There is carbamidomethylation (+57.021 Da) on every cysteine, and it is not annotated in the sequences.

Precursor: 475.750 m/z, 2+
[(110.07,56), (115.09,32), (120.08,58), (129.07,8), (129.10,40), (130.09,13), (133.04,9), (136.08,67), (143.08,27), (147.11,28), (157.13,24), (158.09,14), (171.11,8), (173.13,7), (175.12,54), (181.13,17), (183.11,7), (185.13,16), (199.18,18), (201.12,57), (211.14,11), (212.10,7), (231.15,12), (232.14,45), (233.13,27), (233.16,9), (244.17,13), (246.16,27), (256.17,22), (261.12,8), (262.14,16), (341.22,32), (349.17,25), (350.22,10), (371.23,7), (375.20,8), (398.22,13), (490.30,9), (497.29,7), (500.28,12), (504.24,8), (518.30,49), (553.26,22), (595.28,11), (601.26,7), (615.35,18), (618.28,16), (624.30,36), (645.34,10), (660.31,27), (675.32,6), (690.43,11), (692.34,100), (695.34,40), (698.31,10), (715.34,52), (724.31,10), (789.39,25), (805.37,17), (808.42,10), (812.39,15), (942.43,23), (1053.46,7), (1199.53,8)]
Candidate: AALAAGFSDK
How sure: very high, 99%
Other candidates: n/a
Backbone bonds with an ion: 7 of 9
Order taken from the database: G6-F7
Peak assignments:
  120.08 F immonium
  695.34 y7
  129.10 y1-H2O
  624.30 y6
  115.09 a2
  147.11 y1
  143.08 b2
  349.17 y3
  553.26 y5
  256.17 b3
  262.14 y2
  130.09 y1-NH3
  808.42 y8

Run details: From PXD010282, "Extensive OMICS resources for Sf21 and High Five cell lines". Species in the dataset: Spodoptera frugiperda and Trichoplusia ni. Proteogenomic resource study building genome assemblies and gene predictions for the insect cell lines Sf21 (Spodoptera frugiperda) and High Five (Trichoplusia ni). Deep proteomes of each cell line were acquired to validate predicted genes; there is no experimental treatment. Experimental condition: strain: Sf21; material: cells; extract: tryptic peptides, high pH reversed-phase prefractionated; method: MaxQuant Andromeda peak list, HCD FTMS. The sample was digested using trypsin. Multiply charged fragments may be listed at their singly charged m/z, since the data were charge-deconvoluted.